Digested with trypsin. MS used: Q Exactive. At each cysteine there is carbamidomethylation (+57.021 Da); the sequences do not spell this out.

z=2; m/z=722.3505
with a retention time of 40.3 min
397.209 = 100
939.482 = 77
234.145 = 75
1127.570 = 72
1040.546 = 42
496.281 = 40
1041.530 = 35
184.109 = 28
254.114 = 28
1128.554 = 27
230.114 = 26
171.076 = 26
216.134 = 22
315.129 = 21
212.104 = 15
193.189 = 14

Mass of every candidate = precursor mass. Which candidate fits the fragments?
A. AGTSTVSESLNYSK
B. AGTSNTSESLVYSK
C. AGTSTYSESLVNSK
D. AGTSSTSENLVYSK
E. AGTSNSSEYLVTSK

Candidate D.

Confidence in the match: 0.99
Peak labels: y2 at 234.145, y3 at 397.209, y4 at 496.281, y8 at 939.482, y9 at 1040.546, y10 at 1127.570, b3 at 230.114, y2-H2O at 216.134, b3-H2O at 212.104